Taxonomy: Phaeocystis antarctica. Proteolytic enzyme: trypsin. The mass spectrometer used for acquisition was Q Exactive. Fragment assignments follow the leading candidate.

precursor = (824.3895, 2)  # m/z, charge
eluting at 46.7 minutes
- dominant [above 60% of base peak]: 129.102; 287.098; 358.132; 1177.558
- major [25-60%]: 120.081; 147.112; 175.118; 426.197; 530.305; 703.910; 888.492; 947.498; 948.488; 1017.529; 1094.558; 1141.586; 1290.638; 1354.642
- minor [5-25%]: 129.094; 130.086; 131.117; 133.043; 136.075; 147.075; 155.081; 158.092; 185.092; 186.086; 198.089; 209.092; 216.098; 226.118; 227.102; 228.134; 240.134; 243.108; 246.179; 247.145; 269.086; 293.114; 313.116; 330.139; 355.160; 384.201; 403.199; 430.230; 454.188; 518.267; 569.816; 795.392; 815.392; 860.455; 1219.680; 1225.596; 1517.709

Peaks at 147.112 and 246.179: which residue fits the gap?
Between the peaks lies a gap of 99.067, matching valine (V), for which the residue mass is 99.068.

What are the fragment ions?
imm(F) (120.081), y1-18 (129.102), y1-17 (130.086), imm(C(cam)) (133.043), y1 (147.112), internal NA-28 (158.092), internal NA (186.086), internal GNA (243.108), y2 (246.179), internal FV (247.145), b3-18 (269.086), b3 (287.098), a4 (330.139), b4 (358.132), internal VHF (384.201), b5-17 (454.188), y4 (530.305), parent-18(2+) (815.392), y8 (888.492), y9 (1017.529), y10 (1177.558), y11 (1290.638)

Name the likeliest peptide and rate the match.
* DGNALC(+57.02)EGTTVHFVK (99%)

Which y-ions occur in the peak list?
y1, y2, y4, y8, y9, y10 and y11.